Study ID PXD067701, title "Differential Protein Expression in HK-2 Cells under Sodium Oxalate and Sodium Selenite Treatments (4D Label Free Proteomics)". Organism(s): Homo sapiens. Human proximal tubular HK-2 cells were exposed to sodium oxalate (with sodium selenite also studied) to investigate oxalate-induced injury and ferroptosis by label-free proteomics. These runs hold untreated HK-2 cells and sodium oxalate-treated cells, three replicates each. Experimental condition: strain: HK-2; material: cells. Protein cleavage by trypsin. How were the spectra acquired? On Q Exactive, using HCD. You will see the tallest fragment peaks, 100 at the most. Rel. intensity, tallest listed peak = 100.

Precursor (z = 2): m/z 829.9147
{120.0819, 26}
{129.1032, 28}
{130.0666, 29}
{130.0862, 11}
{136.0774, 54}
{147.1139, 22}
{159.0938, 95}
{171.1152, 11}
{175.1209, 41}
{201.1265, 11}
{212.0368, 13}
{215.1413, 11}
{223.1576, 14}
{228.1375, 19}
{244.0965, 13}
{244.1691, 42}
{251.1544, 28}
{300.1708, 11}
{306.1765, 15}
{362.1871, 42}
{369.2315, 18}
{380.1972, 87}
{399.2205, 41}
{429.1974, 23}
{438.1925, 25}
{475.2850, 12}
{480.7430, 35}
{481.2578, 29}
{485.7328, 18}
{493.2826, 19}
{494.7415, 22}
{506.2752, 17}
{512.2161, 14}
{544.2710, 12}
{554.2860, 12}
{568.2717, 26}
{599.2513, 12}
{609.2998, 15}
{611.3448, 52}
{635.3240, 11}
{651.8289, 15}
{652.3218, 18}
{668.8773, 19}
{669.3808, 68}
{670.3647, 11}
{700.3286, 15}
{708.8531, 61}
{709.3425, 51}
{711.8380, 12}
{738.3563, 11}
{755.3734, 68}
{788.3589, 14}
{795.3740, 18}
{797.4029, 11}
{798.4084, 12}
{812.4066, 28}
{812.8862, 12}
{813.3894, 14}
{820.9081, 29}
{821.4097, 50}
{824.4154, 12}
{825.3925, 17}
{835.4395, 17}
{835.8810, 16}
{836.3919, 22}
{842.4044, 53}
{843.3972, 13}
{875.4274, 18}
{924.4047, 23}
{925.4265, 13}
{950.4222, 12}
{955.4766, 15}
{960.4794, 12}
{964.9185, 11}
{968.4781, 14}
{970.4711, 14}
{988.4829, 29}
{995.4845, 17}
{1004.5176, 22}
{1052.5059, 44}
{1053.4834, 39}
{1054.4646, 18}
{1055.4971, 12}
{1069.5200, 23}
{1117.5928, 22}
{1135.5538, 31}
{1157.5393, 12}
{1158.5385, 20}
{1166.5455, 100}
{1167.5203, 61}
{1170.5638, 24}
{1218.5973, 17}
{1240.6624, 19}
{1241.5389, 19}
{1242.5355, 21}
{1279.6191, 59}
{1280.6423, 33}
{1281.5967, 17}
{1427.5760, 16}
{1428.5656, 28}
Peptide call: EIHLNGC[Carbamidomethyl]SLEMLSR [almost certain, 99%]
PTMs: carbamidomethylation on C7 | Explained intensity: 27% | Cleavages seen: 9 of 13 | From protein: Cleavage and polyadenylation specificity factor subunit 2 (CPSF2, Q9P2I0) | Location: 181-194 | Taxon: Homo sapiens | Order taken from the database: E1-I2, S8-L9, M11-S13
Interpreted peaks: [(175.1209, "y1"), (215.1413, "a2"), (362.1871, "b3-H2O"), (380.1972, "b3"), (493.2826, "b4"), (506.2752, "y4"), (568.2717, "b10-H2O^2"), (635.3240, "y5"), (700.3286, "y12-NH3^2"), (708.8531, "y12^2"), (820.9081, "precursor-H2O^2"), (821.4097, "precursor-NH3^2"), (835.4395, "y7"), (995.4845, "y8"), (1052.5059, "y9"), (1135.5538, "b10-H2O"), (1166.5455, "y10"), (1279.6191, "y11")]